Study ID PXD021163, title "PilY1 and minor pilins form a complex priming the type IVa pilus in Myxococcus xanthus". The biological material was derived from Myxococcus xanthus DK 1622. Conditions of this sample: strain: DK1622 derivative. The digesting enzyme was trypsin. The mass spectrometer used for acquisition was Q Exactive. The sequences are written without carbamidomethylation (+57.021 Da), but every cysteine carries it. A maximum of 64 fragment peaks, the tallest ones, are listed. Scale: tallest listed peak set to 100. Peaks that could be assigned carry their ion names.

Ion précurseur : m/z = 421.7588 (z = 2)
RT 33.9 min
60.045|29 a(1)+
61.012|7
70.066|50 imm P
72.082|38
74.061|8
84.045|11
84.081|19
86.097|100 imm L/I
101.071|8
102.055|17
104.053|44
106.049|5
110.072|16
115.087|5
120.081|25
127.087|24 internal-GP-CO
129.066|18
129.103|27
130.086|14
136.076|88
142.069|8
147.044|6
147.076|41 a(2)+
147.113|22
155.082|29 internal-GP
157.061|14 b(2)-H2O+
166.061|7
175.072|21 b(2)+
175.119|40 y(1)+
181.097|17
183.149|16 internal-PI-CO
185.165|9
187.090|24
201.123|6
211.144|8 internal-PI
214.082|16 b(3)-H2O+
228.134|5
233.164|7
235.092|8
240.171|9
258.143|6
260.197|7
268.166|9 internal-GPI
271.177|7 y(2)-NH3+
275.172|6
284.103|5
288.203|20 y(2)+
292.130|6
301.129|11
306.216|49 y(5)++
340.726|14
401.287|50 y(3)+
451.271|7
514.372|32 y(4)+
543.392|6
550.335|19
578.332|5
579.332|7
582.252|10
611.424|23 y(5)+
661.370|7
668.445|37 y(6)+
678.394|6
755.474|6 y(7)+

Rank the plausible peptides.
{"SSGPIIIR": "secure"}

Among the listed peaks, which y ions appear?
y1, y2, y3, y4, y5, y6 and y7.

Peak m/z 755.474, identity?
m/z 755.474 is assigned as y(7)+, that is, the last 7 residues (SGPIIIR), charge 1+.

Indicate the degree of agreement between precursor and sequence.
That is an error of +1.1 ppm, since the calculated m/z is 421.7584.

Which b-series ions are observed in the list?
b2.